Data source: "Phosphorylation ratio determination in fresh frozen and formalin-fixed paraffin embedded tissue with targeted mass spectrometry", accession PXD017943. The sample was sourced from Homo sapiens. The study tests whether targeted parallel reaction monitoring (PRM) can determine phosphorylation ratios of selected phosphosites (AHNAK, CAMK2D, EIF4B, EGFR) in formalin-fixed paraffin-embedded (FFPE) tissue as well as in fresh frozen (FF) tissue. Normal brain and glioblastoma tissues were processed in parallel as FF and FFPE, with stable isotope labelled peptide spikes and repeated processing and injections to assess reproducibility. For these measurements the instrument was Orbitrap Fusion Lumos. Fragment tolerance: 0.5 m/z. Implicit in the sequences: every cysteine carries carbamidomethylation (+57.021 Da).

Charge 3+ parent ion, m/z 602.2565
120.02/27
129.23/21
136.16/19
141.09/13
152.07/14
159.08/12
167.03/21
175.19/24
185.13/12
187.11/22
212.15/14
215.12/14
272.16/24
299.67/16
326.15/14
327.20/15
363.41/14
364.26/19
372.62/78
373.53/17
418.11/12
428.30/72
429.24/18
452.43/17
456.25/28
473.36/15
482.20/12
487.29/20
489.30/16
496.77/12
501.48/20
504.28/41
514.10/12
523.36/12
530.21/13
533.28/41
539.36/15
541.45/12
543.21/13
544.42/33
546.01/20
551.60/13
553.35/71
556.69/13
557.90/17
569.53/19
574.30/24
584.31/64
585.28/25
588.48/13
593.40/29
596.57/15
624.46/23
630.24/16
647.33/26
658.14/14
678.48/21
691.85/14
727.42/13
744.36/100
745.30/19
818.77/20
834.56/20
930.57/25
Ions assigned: 175.19 = y_1; 272.16 = y_2; 533.28 = y_4; 647.33 = y_5; 744.36 = y_6; 372.62 = y_6^2; 159.08 = b_2; 326.15 = b_3; 141.09 = b_2-H2O; 327.20 = b_4-H3PO4; 428.30 = b_5-H3PO4; 678.48 = b_13-H2O^2; 596.57 = precursor-H2O^3; 120.02 = imm. F; 429.24 = b_5-H3PO4 isotope; 745.30 = y_6 isotope
Potential peptides:
- ASS(+79.97)VTTFTGEPNTCPR (prob. 0.45)
- AS(+79.97)SVTTFTGEPNTCPR (prob. 0.15)
- ASSVT(+79.97)TFTGEPNTCPR (prob. 0.15)
- ASSVTTFT(+79.97)GEPNTCPR (prob. 0.10)
The peaks do not settle the modification site.
Protein: Cysteine-rich protein 2 (CRIP2, P52943) | Residues: 113-128